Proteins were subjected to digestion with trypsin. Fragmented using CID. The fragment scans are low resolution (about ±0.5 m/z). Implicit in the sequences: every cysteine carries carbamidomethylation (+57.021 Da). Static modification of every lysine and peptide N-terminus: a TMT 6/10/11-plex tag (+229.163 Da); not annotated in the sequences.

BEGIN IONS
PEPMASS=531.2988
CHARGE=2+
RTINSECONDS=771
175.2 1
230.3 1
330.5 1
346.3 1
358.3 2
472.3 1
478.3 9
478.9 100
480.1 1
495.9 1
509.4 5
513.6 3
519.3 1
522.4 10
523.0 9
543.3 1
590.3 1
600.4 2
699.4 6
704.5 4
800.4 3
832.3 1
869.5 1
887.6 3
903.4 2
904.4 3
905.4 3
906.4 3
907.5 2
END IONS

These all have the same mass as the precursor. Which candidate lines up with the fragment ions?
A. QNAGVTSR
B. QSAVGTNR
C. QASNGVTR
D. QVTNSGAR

QNAGVTSR, option A. The number of matched b and y ions is 11 for A, 4 for B, 4 for C and 4 for D.

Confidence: 0.99
Interpreted peaks:
358.3 → b1
522.4 → precursor-H2O 2+
600.4 → b4
699.4 → b5
704.5 → y7
800.4 → b6
887.6 → b7